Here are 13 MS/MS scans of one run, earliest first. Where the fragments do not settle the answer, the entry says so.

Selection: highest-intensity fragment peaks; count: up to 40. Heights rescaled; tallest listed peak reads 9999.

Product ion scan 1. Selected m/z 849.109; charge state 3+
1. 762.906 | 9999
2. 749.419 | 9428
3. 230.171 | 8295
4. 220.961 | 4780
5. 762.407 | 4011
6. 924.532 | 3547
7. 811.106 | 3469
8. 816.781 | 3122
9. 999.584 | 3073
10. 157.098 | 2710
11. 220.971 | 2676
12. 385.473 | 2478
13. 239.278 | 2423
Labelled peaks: no assignments
Matches: none found

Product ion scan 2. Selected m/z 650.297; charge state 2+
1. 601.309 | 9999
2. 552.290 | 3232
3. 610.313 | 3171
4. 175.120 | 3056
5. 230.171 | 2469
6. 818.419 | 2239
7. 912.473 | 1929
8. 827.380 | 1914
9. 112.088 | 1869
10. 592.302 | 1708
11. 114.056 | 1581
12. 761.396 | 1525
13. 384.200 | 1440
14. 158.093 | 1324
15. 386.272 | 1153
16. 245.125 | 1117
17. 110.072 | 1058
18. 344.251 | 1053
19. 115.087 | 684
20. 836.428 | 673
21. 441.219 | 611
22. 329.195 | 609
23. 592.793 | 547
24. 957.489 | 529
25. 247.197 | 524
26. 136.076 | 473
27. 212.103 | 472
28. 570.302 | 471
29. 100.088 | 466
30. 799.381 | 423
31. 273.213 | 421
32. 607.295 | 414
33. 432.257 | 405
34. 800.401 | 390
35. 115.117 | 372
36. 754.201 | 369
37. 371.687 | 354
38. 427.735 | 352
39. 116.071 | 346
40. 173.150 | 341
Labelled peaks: {"y1 +R": 175.120, "y4 +GLS": 432.257, "b1 +(ac)-A": 114.056, "b3 +NR": 384.200, "b4 +G": 441.219, "y1-NH3": 158.093, "y2-NH3": 245.125, "y7-H3PO4": 761.396, "y8-H3PO4": 818.419, "b6-H3PO4": 607.295, "b8-H3PO4": 827.380, "precursor-H3PO4²⁺": 601.309, "imm. R-NH3": 112.088, "imm. Y": 136.076}
Matches:
  (ac)-ANRGPS(ph)YGLSR | 90%
Monoisotopic mass: 1298.5769 Da | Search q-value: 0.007 | Order taken from the database: N2-R3, P5-Y7, G8-S10

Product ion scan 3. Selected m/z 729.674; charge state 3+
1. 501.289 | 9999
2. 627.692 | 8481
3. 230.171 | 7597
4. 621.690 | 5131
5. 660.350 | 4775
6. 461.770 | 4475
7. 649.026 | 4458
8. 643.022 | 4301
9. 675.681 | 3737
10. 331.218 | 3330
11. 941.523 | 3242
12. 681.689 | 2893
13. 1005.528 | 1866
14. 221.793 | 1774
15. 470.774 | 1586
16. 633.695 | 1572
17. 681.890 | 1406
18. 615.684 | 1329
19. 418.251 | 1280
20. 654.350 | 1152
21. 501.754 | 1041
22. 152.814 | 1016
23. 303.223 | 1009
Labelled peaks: no assignments
Matches: no confident match

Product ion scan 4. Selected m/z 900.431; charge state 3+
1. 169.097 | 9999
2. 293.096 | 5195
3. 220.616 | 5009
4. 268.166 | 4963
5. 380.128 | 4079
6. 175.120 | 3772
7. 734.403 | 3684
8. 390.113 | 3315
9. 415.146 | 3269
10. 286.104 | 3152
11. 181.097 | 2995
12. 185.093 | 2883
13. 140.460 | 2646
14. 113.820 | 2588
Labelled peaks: no assignments
Matches: not identified

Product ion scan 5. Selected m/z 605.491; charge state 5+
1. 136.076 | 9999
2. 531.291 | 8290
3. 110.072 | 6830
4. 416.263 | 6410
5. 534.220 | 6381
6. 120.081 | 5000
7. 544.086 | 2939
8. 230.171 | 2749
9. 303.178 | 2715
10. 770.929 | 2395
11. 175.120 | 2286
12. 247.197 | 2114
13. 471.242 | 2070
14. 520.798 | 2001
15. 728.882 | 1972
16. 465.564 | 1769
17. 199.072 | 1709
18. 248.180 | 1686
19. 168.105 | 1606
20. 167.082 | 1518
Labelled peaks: no assignments
Matches: unknown

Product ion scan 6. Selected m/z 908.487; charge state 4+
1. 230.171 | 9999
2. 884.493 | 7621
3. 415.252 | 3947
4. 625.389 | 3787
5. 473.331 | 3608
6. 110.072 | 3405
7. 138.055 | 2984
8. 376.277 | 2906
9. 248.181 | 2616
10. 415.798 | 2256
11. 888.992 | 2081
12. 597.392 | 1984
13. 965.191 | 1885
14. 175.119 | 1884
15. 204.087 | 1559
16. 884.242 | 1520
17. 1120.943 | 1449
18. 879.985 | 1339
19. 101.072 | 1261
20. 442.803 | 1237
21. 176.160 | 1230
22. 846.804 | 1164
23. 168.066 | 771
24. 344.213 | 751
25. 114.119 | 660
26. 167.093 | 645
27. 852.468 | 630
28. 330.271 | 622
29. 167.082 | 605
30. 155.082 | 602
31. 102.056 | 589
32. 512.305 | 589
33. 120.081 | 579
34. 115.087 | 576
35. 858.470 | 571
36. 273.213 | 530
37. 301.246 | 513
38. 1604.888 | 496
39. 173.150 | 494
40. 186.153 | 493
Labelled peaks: {"y1 +K(tmt)": 376.277, "y14²⁺": 888.992, "b2 +(tmt)-GQ": 415.252, "b3 +P": 512.305, "b4 +L": 625.389, "b6 +C(cam)V": 884.493, "y14-H2O²⁺": 879.985, "a4": 597.392, "imm. Q": 101.072, "imm. E": 102.056, "intact tag": 230.171}
Matches:
  (tmt)-GQPLC(cam)VLS(ph)AMK(tmt)METVVTSPMEGTIRK(tmt) | 20%
  (tmt)-GQPLC(cam)VLSAMK(tmt)METVVTS(ph)PMEGTIRK(tmt) | 20%
  (tmt)-GQPLC(cam)VLSAMK(tmt)MET(ph)VVTSPMEGTIRK(tmt) | 10%
  (tmt)-GQPLC(cam)VLSAMK(tmt)METVVT(ph)SPMEGTIRK(tmt) | 5%
  another sequence or form | 45%
The fragments leave the site open.

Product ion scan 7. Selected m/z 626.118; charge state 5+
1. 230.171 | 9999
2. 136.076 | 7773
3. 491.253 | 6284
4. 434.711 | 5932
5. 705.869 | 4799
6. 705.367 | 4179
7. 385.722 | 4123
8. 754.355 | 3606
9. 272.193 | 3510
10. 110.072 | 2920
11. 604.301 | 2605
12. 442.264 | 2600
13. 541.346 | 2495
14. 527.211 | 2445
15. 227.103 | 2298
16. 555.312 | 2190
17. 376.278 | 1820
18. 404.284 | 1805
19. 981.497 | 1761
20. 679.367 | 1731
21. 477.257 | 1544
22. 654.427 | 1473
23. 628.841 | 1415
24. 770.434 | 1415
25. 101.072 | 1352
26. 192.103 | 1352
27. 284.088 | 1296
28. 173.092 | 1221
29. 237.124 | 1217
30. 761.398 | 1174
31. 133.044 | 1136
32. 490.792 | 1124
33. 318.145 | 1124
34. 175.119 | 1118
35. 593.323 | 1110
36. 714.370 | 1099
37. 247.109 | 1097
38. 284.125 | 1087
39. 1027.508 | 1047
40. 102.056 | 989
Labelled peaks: no assignments
Matches: unassigned

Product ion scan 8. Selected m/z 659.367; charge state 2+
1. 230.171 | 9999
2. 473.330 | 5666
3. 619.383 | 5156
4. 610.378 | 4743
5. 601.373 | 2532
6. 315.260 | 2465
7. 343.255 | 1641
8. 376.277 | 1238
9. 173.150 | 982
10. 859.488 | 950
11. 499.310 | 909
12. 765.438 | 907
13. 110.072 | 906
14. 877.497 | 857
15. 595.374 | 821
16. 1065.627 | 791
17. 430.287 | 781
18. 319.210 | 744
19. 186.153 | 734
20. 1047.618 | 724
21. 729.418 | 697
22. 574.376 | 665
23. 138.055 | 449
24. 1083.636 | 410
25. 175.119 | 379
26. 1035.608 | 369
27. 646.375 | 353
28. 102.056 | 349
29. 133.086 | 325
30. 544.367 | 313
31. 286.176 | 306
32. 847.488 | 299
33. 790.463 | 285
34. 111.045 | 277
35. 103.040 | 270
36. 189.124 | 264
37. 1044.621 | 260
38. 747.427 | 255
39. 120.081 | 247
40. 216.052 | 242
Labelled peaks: {"y1 +K(tmt)": 376.277, "y2 +P": 473.330, "y3 +T": 574.376, "b1 +(tmt)-I": 343.255, "b2 +S": 430.287, "y5-H3PO4": 790.463, "y6-H3PO4": 877.497, "b3-H3PO4": 499.310, "b4-H3PO4": 646.375, "b5-H3PO4": 747.427, "a1": 315.260, "precursor-H3PO4²⁺": 610.378, "imm. F": 120.081, "intact tag": 230.171}
Matches:
  (tmt)-ISS(ph)FTPK(tmt) | 90%
Monoisotopic mass: 1316.7147 Da | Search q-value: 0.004 | Species: Mus musculus | Order taken from the database: S3-F4

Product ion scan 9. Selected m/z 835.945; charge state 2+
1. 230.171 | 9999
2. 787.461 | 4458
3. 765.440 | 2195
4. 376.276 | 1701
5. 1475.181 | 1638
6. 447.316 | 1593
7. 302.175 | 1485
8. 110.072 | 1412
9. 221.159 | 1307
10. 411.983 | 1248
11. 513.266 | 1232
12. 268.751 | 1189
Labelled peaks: no assignments
Matches: no confident match

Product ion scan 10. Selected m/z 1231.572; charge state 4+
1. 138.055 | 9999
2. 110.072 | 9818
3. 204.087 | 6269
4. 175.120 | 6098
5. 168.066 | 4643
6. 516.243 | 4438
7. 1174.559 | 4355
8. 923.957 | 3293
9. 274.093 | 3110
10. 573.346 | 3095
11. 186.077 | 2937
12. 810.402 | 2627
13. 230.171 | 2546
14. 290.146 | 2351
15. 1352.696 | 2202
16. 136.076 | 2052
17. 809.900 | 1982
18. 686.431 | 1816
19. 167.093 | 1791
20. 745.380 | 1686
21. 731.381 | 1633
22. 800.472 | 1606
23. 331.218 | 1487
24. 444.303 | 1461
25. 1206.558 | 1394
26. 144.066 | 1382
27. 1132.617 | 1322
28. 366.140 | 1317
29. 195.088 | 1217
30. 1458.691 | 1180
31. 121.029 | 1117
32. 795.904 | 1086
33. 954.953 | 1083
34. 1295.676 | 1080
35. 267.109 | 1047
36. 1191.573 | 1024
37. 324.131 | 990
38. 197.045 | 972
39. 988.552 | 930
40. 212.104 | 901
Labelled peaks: no assignments
Matches: unknown

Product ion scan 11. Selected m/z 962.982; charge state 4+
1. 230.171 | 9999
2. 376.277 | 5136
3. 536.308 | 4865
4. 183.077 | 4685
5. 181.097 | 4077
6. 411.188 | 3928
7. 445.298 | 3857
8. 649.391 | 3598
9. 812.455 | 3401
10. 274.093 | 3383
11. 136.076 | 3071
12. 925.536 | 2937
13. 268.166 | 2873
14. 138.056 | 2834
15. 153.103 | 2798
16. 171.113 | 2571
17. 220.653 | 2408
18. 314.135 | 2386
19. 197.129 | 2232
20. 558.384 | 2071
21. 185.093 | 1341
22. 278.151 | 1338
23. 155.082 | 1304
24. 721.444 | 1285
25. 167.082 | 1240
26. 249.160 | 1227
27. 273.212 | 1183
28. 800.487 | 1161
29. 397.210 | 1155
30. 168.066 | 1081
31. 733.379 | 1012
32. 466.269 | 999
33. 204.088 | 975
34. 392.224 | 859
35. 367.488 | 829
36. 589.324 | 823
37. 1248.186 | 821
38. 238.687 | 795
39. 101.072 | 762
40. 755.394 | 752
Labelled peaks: no assignments
Matches: unassigned

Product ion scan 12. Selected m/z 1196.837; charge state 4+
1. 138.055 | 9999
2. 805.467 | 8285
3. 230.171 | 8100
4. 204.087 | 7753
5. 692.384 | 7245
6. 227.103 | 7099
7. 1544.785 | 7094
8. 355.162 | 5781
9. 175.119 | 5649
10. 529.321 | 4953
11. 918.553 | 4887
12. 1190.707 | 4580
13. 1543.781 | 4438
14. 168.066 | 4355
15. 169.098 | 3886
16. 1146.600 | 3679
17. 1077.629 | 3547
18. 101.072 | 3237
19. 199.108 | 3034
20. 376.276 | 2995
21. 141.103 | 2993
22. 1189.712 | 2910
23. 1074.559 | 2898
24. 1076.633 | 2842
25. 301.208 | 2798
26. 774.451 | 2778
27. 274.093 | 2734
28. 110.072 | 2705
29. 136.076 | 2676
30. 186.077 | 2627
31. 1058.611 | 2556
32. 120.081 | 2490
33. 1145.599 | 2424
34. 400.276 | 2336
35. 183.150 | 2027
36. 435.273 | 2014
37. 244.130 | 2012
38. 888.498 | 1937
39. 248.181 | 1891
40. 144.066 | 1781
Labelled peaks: no assignments
Matches: no peptide assigned

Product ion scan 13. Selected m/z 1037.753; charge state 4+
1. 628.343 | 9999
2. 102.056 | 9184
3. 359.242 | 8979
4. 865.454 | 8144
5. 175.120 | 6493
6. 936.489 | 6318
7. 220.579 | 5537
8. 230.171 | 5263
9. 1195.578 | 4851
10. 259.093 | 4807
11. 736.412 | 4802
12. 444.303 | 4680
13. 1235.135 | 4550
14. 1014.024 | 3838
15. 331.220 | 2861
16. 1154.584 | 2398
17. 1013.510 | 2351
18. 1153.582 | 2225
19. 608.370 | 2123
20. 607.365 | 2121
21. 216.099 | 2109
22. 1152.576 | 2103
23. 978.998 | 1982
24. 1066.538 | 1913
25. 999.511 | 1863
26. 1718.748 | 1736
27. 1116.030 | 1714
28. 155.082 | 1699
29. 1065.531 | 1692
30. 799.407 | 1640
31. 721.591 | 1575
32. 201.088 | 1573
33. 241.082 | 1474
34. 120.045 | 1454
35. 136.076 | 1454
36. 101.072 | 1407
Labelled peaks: no assignments
Matches: unknown

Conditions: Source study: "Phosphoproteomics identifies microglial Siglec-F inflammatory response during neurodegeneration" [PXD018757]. Biological source: Mus musculus. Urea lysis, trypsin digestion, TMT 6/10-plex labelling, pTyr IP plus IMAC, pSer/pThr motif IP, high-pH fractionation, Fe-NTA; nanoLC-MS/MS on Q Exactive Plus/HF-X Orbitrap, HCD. Conditions of this sample: method: TMT labelled, phosphopeptide enrichment, LC-MS/MS. Protein cleavage by trypsin. MS2 fragmentation method: HCD.